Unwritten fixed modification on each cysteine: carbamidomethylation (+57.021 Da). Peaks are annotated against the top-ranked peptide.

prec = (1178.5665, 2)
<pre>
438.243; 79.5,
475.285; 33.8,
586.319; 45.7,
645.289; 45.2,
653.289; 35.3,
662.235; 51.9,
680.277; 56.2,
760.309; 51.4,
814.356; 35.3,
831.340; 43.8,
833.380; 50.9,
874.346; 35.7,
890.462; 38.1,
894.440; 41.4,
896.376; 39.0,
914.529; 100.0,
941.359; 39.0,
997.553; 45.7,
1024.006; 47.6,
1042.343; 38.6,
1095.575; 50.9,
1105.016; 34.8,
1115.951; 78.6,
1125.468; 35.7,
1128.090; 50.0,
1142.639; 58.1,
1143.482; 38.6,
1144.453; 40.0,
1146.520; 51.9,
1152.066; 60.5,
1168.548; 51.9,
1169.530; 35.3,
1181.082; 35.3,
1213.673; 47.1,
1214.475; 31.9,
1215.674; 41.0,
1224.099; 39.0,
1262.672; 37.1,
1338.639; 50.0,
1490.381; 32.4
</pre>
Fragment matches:
- 475.29: y4
- 914.53: y8
- 1142.64: y10 +VE
- 1213.67: y11 +A
- 894.44: y17++
- 680.28: b7-H2O
Top candidate: (pyro)-QAEGLSEDGAAMAVEPTQIQLSK, probability 0.60
Precursor neutral mass: 2355.118 Da

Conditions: This one is from Homo sapiens. Sample conditions: material: esophagogastric junction tissue. The proteins had been digested by trypsin. What were the spectra measured on? autoflex.